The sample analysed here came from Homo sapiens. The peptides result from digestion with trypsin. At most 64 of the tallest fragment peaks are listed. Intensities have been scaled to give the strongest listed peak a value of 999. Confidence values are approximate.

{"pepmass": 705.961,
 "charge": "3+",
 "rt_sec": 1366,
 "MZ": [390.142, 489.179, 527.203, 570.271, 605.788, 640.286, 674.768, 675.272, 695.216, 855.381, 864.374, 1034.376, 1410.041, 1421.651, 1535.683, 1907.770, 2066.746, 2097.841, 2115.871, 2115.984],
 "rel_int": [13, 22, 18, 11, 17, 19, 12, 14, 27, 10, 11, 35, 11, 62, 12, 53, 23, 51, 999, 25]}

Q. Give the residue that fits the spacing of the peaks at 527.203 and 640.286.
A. Spacing 113.083 -> leucine or isoleucine (L/I), residue mass 113.084.

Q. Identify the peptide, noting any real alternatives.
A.
1. AHAY[+79.9663]GDPNAGLNSQLHY[+79.9663]K [confident, 99%]

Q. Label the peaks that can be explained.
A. [(390.142, "y2"), (527.203, "y3"), (640.286, "y4"), (855.381, "y6"), (570.271, "y9^2+"), (605.788, "y10^2+"), (1421.651, "y12"), (1907.770, "y16"), (695.216, "b6"), (489.179, "b9^2+"), (1034.376, "b10"), (674.768, "b13^2+"), (2115.871, "parent"), (675.272, "b13^2+ iso1")]